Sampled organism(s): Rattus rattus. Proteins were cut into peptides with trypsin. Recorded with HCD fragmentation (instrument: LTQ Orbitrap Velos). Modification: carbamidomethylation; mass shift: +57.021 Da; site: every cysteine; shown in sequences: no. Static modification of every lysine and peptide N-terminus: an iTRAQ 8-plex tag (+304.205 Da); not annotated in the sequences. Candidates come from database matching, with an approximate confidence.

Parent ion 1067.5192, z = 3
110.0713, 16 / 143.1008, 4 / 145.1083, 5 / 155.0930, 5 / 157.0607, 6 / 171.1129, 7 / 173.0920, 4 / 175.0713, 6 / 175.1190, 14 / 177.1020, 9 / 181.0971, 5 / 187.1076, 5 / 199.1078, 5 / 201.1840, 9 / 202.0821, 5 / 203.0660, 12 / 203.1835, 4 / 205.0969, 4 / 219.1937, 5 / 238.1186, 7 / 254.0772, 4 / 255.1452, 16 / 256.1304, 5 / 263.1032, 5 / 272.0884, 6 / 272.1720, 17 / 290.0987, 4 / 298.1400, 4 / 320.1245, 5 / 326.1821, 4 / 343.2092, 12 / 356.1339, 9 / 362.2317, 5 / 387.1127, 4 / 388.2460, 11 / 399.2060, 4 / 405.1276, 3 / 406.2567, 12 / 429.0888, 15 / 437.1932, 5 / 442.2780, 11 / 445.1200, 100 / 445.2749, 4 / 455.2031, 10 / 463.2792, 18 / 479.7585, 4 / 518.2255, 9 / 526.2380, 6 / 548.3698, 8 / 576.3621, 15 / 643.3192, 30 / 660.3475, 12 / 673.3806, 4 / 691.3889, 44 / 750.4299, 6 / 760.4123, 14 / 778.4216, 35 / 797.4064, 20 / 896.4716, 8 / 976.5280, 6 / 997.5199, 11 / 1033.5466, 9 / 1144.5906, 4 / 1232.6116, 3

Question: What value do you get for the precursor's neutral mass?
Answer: That works out to 3199.536 Da: (m/z − 1.00728) × 3.

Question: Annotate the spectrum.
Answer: y1 +R (175.12) | y2 +P (272.17) | y3 +A (343.21) | y4 +V (442.28) | y5 +W[+31.9898] (660.35) | y6 +H (797.41) | y6^2+ (399.21) | y7 +V (896.47) | y8 +T (997.52) | y9 +F (1144.59) | b1 +T (406.26) | b2 +G (463.28) | b3 +L (576.36) | b4 +D (691.39) | b5 +S (778.42) | b7 +PT (976.53) | b8 +G (1033.55) | y2-17 (255.15) | y3-17 (326.18) | y5-17 (643.32) | b2-18 (445.27) | b4-18 (673.38) | b5-18 (760.41) | a3 (548.37) | a5 (750.43) | int(SS-18) (157.06) | int(GL) (171.11) | int(TA) (173.09) | int(SS) (175.07) | int(GF-28) (177.10) | int(PT-18) (181.10) | int(PT) (199.11) | int(NS) (202.08) | int(DS) (203.07) | int(GF) (205.10) | int(PTG-18) (238.12) | int(PTG) (256.13) | int(FD) (263.10) | int(DSS-18) (272.09) | int(DSS) (290.10) | int(GFD) (320.12) | int(HW[+31.9898]) (356.13) | int(DSSD) (405.13) | int(VHW[+31.9898]) (455.20) | int(PTGFD) (518.23) | int(HW[+31.9898]VA) (526.24) | H immonium (110.07)

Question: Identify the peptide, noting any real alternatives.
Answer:
1) TGLDSPTGFDSSDVTANSFTVHW[+31.9898]VAPR (prob. 0.90)